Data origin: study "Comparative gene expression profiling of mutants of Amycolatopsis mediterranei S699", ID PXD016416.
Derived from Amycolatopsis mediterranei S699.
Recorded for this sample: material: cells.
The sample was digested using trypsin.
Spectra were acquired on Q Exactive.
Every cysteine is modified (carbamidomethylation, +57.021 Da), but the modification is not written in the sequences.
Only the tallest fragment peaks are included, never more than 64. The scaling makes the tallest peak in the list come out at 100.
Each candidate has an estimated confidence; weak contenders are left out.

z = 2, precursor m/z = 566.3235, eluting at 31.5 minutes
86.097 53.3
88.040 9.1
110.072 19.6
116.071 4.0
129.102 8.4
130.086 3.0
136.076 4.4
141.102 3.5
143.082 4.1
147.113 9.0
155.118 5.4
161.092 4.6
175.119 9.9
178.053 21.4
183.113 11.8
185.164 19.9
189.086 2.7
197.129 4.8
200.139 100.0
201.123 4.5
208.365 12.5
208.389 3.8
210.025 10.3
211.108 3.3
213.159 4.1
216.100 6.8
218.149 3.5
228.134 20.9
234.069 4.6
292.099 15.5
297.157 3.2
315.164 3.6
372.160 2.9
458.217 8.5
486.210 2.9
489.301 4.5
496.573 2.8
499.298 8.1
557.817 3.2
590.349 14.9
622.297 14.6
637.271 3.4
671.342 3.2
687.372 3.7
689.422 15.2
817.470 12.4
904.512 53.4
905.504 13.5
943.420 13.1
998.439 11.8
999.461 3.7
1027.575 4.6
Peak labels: {"y1 +K": 147.113, "y2 +A": 218.149, "y5 +TAV": 489.301, "y6 +T": 590.349, "y7 +V": 689.422, "y8 +Q": 817.470, "y9 +S": 904.512, "b2 +NI": 228.134, "b3 +S": 315.164, "y1-H2O": 129.102, "y1-NH3": 130.086, "y2-NH3": 201.123, "b2-NH3": 211.108, "b3-H2O": 297.157, "a2": 200.139, "precursor-NH3++": 557.817, "internal SQ": 216.100, "imm L/I": 86.097}
Top hit: NISQVTTAVAK (confident, 99%)
Modified residues: none
Chemical formula: C48H86N14O17
Error: +2.6 ppm
Intensity explained: 54%
Backbone bonds with an ion: 7 of 10
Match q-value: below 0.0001
From protein: Circadian input-output histidine kinase CikA (RAM_34820, A0A9R0P368)
Protein positions: 755-765
Order not shown by the fragments: N1-I2, T7-V9